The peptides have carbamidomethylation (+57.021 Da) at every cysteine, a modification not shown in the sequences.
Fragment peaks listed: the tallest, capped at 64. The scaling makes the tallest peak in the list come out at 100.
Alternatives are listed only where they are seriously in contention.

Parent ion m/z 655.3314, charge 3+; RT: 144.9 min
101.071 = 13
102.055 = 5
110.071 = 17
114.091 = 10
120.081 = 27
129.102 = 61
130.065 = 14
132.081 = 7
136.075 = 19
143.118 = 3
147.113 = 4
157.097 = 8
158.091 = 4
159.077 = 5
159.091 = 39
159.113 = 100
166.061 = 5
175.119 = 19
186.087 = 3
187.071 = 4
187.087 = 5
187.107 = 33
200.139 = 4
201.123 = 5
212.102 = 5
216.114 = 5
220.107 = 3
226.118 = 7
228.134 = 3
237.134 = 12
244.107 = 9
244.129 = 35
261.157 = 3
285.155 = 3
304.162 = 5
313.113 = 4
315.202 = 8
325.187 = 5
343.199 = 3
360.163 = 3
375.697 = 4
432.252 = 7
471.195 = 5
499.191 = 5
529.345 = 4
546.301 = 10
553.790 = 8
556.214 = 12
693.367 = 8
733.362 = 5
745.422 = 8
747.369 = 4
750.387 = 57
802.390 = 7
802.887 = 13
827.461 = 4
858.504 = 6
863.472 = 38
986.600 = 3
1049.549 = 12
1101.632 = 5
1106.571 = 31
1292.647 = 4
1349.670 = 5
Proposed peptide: SVGVQGSGWGWLGFNKER 99%
Molecular formula: C89H130N26O25
Monoisotopic mass: 1962.9700 Da
Error: +1.2 ppm
Intensity explained: 77%
Species: Homo sapiens
Neutral mass: 1962.972 Da
Residues whose order the peaks leave open: S1-V2, G6-S7
Identified fragments:
101.071 = 13 (imm Q)
102.055 = 5 (imm E)
110.071 = 17 (?)
114.091 = 10 (?)
120.081 = 27 (imm F)
129.102 = 61 (int VG-CO)
130.065 = 14 (?)
132.081 = 7 (?)
136.075 = 19 (?)
143.118 = 3 (?)
147.113 = 4 (?)
157.097 = 8 (int VG)
158.091 = 4 (y1-NH3+)
159.077 = 5 (?)
159.091 = 39 (imm W)
159.113 = 100 (a2+)
166.061 = 5 (?)
175.119 = 19 (y1+)
186.087 = 3 (int QG)
187.071 = 4 (?)
187.087 = 5 (?)
187.107 = 33 (b2+)
200.139 = 4 (int VQ-CO)
201.123 = 5 (?)
212.102 = 5 (?)
216.114 = 5 (int GW-CO)
220.107 = 3 (?)
226.118 = 7 (b3-H2O+)
228.134 = 3 (int VQ)
237.134 = 12 (?)
244.107 = 9 (int GW)
244.129 = 35 (b3+)
261.157 = 3 (?)
285.155 = 3 (int GVQ)
304.162 = 5 (y2+)
313.113 = 4 (?)
315.202 = 8 (a4+)
325.187 = 5 (b4-H2O+)
343.199 = 3 (b4+)
360.163 = 3 (?)
375.697 = 4 (y6++)
432.252 = 7 (y3+)
471.195 = 5 (?)
499.191 = 5 (?)
529.345 = 4 (?)
546.301 = 10 (y4+)
553.790 = 8 (y9++)
556.214 = 12 (?)
693.367 = 8 (y5+)
733.362 = 5 (y6-NH3+)
745.422 = 8 (?)
747.369 = 4 (y13++)
750.387 = 57 (y6+)
802.390 = 7 (y14-H2O++)
802.887 = 13 (y14-NH3++)
827.461 = 4 (?)
858.504 = 6 (?)
863.472 = 38 (y7+)
986.600 = 3 (?)
1049.549 = 12 (y8+)
1101.632 = 5 (?)
1106.571 = 31 (y9+)
1292.647 = 4 (y10+)
1349.670 = 5 (y11+)

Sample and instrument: The analysed material came from Homo sapiens. The sample: material: primary fibroblasts; treatment: interleukin 1-beta; extract: cytoplasmic fraction; method: Q Exactive, data-dependent, label-free. Precursor fragmentation: HCD.